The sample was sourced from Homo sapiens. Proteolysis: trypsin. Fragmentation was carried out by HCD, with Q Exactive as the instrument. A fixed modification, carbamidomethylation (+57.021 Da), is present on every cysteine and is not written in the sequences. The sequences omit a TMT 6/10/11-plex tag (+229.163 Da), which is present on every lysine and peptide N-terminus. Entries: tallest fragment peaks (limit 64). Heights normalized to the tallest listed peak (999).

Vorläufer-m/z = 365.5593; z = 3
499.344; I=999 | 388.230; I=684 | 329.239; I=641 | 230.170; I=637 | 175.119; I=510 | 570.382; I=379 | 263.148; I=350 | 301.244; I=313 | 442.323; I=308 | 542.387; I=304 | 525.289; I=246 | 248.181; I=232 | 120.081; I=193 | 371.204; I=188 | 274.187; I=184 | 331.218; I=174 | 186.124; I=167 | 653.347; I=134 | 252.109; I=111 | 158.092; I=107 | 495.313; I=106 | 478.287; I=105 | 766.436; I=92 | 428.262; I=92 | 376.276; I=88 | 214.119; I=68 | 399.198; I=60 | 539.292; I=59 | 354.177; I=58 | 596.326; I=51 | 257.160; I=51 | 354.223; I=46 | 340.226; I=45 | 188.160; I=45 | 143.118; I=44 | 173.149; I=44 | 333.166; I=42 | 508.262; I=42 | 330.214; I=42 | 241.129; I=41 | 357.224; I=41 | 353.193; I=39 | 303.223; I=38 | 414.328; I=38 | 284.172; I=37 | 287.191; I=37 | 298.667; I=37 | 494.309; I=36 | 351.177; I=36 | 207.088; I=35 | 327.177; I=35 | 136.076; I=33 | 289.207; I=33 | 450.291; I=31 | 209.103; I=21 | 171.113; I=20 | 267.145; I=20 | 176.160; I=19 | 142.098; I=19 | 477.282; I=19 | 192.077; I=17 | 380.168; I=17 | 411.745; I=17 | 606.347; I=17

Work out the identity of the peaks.
175.119 = y1 +R, 274.187 = y2 +V, 388.230 = y3 +N, 525.289 = y4 +H, 263.148 = y4 2+, 596.326 = y5 +A, 298.667 = y5 2+, 653.347 = y6 +G, 327.177 = y6 2+, 766.436 = y7 +L, 329.239 = b1 +V, 442.323 = b2 +L, 499.344 = b3 +G, 570.382 = b4 +A, 354.223 = b5 2+ +H, 158.092 = y1-NH3, 257.160 = y2-NH3, 371.204 = y3-NH3, 508.262 = y4-NH3, 301.244 = a1, 414.328 = a2, 542.387 = a4, 143.118 = internal LG-CO, 171.113 = internal LG, 186.124 = internal NV-CO, 209.103 = internal AH, 214.119 = internal NV, 252.109 = internal HN, 351.177 = internal HNV, 380.168 = internal GAHN, 230.170 = intact tag

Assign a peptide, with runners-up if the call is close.
VLGAHNVR (0.99)

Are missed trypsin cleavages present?
No, none.

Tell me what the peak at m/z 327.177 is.
m/z 327.177 is due to y6 2+, that is, the last 6 residues (GAHNVR), charge 2+.

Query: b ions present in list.
b1, b2, b3, b4 and b5.